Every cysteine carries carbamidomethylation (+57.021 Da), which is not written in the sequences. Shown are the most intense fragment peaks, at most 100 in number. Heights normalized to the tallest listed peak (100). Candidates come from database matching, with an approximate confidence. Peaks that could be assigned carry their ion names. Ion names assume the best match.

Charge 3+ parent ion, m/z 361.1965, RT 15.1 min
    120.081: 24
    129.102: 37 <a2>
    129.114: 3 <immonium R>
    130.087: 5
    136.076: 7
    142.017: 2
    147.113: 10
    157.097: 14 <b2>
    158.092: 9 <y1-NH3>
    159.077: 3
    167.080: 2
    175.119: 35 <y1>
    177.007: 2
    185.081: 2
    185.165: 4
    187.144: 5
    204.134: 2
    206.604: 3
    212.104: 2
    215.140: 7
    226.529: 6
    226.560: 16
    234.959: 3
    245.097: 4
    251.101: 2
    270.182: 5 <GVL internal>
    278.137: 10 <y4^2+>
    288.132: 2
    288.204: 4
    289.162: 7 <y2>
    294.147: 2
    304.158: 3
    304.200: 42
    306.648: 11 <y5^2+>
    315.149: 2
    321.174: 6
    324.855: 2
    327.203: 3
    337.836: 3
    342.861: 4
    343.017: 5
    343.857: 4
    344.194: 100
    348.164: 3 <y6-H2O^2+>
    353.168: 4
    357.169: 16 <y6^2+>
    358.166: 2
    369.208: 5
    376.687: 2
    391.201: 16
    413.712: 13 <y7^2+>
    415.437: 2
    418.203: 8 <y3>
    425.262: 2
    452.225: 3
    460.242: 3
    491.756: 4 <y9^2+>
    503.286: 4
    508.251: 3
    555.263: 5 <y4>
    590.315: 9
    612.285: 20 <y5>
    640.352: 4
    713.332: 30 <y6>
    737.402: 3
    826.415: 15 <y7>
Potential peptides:
  VGVLTGHENR [0.99]
Theoretical neutral mass: 1080.5676 Da
Error: +0.1 ppm
Bonds covered: 9 of 9
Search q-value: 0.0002
Measured neutral mass: 1080.568 Da

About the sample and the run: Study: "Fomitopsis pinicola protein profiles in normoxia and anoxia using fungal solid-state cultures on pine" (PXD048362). Taxon: Fomitopsis pinicola. Shotgun proteomics compared the brown-rot fungus Fomitopsis pinicola grown in solid-state culture on pine wood under normoxia (air) and anoxia (nitrogen). The aim was to characterise the molecular changes, including wood-degrading enzymes, induced by each atmosphere. Proteolysis was carried out with trypsin. The experiment used Orbitrap Exploris 480 as its mass spectrometer.